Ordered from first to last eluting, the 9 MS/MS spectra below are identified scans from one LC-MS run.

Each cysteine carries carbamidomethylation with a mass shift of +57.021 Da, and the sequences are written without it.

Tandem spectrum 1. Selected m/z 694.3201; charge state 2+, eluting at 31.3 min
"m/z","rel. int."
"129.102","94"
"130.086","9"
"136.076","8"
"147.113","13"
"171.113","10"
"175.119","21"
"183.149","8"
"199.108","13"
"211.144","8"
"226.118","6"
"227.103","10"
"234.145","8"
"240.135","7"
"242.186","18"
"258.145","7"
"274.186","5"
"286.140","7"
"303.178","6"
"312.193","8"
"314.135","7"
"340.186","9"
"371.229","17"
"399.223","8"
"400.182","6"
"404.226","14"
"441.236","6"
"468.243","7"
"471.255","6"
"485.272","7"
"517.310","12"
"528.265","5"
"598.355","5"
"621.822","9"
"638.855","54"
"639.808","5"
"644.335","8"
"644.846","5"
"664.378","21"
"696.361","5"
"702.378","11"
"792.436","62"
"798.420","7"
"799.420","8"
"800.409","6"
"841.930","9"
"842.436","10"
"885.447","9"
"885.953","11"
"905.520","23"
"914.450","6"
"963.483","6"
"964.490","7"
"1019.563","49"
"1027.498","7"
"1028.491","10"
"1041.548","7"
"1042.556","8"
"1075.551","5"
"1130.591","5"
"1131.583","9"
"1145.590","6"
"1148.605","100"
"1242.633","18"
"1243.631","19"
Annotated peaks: y1 +R at 175.119, y2 +V at 274.186, y6 at 798.420, y8 +ND at 1027.498, y8-CH4SO at 963.483, a2 at 129.102, imm. Y at 136.076
Possible identities:
* VGGM[Oxidation]NDYM[Oxidation]TLVR (prob. 0.90)
Mass error: -1.1 ppm
Intensity explained: 16%
Bonds covered: 4 of 11
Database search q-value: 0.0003

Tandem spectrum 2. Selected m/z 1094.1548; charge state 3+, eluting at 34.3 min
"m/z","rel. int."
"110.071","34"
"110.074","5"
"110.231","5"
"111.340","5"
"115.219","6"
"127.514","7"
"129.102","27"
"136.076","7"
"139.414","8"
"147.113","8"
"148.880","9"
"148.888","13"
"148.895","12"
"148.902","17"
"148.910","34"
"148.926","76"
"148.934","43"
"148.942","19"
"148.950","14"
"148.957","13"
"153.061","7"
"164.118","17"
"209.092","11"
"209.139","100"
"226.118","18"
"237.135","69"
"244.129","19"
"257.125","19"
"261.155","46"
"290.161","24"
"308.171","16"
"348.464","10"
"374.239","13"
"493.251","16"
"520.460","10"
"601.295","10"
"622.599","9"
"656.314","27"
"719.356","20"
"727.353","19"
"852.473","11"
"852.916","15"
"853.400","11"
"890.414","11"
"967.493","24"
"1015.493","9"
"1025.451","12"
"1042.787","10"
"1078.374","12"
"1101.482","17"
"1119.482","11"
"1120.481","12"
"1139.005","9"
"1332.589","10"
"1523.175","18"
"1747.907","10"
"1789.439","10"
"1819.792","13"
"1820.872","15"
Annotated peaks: y1 +K at 147.113, y2 +N at 261.155, y3 +I at 374.239, y6 +SEE at 719.356, b2 +HV at 237.135, b3 +A at 308.171, b5 +GQ at 493.251, b6 +Y at 656.314, b7 +A at 727.353, b8 +Y at 890.414, b10 +DN at 1119.482, y1-H2O at 129.102, y2-NH3 at 244.129, b3-H2O at 290.161, b10-H2O at 1101.482, a2 at 209.139, internal AGQ at 257.125, imm. H at 110.071, imm. Y at 136.076, b10+i at 1120.481
Possible identities:
* HVAGQYAYDNLDDDGEAQTLRDNSEEINK (prob. 0.90)
Mass error: -3.9 ppm
Intensity explained: 47%
Bonds covered: 11 of 28
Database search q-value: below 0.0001

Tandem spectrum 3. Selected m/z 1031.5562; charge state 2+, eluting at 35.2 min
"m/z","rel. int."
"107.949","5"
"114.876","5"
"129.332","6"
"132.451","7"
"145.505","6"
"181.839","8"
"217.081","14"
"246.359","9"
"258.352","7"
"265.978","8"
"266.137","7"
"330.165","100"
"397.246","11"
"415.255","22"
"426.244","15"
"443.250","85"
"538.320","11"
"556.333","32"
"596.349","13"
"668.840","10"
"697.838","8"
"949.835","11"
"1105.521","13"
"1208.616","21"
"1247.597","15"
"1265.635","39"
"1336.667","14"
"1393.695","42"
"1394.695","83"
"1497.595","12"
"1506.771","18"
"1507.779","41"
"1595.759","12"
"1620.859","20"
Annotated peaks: y4 at 426.244, y6 +AV at 596.349, y12 at 1208.616, y13 +G at 1265.635, y14 +A at 1336.667, y14(2+) at 668.840, y15 +G at 1393.695, y16 +I at 1506.771, b2 +TD at 217.081, b3 +L at 330.165, b4 +I at 443.250, b5 +I at 556.333, b5-H2O at 538.320, a4 at 415.255
Possible identities:
* TDLIIIGAGPGGYHTAVHAAK (prob. 0.99)
Mass error: -1.4 ppm
Intensity explained: 60%
Bonds covered: 10 of 20
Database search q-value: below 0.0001

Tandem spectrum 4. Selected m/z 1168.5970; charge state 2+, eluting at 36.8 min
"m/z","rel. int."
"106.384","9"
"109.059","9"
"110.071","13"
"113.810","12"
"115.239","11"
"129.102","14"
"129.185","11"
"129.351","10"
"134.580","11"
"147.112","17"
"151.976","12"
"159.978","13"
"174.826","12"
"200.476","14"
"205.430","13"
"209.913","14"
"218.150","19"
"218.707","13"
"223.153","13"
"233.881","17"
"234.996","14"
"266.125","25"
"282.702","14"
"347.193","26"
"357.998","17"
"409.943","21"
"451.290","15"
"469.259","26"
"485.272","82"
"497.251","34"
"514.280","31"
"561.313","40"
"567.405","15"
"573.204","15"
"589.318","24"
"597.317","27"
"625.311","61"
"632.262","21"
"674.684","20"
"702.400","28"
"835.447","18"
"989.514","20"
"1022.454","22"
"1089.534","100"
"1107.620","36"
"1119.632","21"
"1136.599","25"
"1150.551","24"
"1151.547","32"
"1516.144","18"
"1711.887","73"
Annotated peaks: y1 +K at 147.112, y2 +A at 218.150, y3 +E at 347.193, y5 +EI at 589.318, y6 +I at 702.400, y17 at 1711.887, b4 at 497.251, b5 +Q at 625.311, b7 +PL at 835.447, y1-H2O at 129.102, b5-CH4SO at 561.313, a4 at 469.259, a5 at 597.317, p-CH4SO(2+) at 1136.599, imm. H at 110.071
Possible identities:
* VM[Oxidation]IHQPLGGVQGQASDIEIEAK (prob. 0.90)
Mass error: -2.0 ppm
Intensity explained: 37%
Bonds covered: 8 of 21
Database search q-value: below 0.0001
Source protein: ATP-dependent Clp protease proteolytic subunit (clpP, A0A2M8M9X5)

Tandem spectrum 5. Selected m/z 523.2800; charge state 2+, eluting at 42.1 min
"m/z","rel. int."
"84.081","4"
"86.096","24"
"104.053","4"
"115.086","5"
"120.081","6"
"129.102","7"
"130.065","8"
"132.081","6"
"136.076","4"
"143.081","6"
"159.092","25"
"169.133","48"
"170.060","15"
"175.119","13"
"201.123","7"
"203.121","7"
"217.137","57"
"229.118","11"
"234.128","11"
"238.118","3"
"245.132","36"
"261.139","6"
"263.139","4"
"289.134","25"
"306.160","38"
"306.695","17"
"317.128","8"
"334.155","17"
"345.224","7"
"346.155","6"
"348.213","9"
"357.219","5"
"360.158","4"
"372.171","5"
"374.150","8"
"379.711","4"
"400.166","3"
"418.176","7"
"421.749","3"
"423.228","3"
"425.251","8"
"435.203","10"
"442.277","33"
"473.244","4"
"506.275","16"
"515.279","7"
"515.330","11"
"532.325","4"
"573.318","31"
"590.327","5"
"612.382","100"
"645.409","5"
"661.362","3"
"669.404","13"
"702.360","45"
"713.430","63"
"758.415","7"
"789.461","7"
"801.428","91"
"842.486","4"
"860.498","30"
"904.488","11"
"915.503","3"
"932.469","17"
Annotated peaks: y1 +R at 175.119, y3 +GI at 345.224, y4 +P at 442.277, y5 +M at 573.318, y6 +E at 702.360, y7 +V at 801.428, y8 +M at 932.469, b2 +LM at 245.132, b4 +VE at 473.244, y4-NH3 at 425.251, a2 at 217.137, internal MVE at 360.158, imm. L/I at 86.096, imm. M at 104.053
Possible identities:
* LMVEMPGIR (prob. 0.99)
Mass error: -0.5 ppm
Intensity explained: 37%
Bonds covered: 7 of 8
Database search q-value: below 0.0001
Another precursor seems to contribute: WFTPGLGLR (2+), giving b2 at 334.155, b3 at 435.203, y5 at 515.330, y6 at 612.382, y7 at 713.430, y8 at 860.498

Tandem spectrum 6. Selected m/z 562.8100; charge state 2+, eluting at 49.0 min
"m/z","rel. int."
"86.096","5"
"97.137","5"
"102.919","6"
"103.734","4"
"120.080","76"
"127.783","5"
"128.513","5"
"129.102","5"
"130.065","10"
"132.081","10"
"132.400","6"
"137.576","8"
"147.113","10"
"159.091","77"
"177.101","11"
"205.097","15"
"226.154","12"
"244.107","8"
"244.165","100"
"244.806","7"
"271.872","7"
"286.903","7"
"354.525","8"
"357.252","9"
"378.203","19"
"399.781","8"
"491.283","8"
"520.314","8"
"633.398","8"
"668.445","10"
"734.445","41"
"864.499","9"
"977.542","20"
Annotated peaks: y1 +K at 147.113, y2 +P at 244.165, y3 +I at 357.252, y4 +Y at 520.314, y5 +I at 633.398, y6 +T at 734.445, y8 +GW at 977.542, b2 +FG at 205.097, y1-H2O at 129.102, y2-H2O at 226.154, a2 at 177.101, internal GW at 244.107, internal TIY at 378.203, internal TIYI at 491.283, imm. L/I at 86.096, imm. F at 120.080, imm. W at 159.091
Possible identities:
* FGWTIYIPK (prob. 0.99)
Mass error: -1.0 ppm
Intensity explained: 79%
Bonds covered: 8 of 8
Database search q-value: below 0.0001
Source protein: tRNA N6-adenosine threonylcarbamoyltransferase (tsaD, A0A1P8JN49)

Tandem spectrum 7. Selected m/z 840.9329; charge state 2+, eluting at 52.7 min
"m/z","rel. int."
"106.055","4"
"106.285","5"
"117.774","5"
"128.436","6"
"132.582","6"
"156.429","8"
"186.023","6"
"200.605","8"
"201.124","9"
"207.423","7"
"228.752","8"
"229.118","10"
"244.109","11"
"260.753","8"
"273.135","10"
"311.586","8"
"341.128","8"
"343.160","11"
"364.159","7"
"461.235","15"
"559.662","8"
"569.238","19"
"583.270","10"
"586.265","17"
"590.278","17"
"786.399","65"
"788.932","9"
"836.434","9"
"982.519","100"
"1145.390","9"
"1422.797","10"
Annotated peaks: y5 at 461.235, y6 +E at 590.278, y8 +PV at 786.399, y10 +PV at 982.519, b2 +DL at 229.118, b3 +N at 343.160, b5 +WG at 586.265, b5-NH3 at 569.238, a2 at 201.124, internal WG at 244.109, internal PVEGAE at 583.270
Possible identities:
* DLNWGIPVPVEGAEGK (prob. 0.90)
Mass error: -0.4 ppm
Intensity explained: 66%
Bonds covered: 7 of 15
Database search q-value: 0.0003
Source protein: Methionine--tRNA ligase (metG, A0A2M8TIC0)

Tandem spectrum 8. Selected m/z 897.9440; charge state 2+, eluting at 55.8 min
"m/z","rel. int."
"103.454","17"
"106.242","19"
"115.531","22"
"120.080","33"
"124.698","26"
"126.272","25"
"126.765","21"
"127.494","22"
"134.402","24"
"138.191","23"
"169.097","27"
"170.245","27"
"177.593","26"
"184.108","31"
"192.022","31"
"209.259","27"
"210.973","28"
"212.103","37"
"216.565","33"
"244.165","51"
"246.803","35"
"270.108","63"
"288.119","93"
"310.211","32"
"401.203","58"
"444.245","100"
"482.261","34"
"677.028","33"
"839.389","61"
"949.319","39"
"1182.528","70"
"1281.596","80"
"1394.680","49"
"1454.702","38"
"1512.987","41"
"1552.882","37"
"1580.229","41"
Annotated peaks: y2 +PK at 244.165, y7 at 839.389, y10 +VED at 1182.528, y11 +V at 1281.596, y12 +I at 1394.680, b3 +ESA at 288.119, b4 +I at 401.203, b3-H2O at 270.108, imm. F at 120.080
Possible identities:
* ESAIIVVEDFDFDAPK (prob. 0.90)
Mass error: +0.6 ppm
Intensity explained: 38%
Bonds covered: 6 of 15
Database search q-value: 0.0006
Source protein: Large ribosomal subunit protein uL4 (rplD, A0A0S3UJA6)

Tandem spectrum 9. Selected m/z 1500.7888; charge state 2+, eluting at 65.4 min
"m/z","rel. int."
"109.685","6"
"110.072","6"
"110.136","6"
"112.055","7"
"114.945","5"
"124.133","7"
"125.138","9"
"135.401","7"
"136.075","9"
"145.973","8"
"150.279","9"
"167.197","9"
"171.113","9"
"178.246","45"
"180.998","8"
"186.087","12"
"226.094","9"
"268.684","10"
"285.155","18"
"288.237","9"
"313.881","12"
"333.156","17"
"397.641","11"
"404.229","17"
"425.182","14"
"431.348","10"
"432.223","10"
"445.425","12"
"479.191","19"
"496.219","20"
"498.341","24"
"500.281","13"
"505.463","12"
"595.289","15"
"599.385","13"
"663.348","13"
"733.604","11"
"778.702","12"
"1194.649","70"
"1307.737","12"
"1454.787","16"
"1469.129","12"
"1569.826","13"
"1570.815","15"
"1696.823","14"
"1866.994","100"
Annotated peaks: y4 at 498.341, y5 +T at 599.385, y10 at 1194.649, y11 +I at 1307.737, y12 +F at 1454.787, y13 +D at 1569.826, y16 +PSI at 1866.994, b2 +VA at 171.113, b3 +N at 285.155, b4 +F at 432.223, b5 +Y at 595.289, a4 at 404.229, internal AN at 186.087, internal ANF at 333.156, internal NFY at 425.182, internal ANFY at 496.219, imm. Y at 136.075, y13+i at 1570.815
Possible identities:
* VANFYITDPIPSIDFIPYAYTTPIIR (prob. 0.90)
Mass error: -1.8 ppm
Intensity explained: 57%
Bonds covered: 11 of 25
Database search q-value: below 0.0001
Source protein: Imidazolonepropionase (hutI, A0A2A6EEC4)

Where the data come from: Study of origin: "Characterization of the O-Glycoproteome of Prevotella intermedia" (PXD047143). Source organism: Prevotella intermedia ATCC 25611 = DSM 20706. Sample conditions: strain: ATCC 25611. Proteins were cut into peptides with trypsin. Data acquired on Orbitrap Fusion Lumos.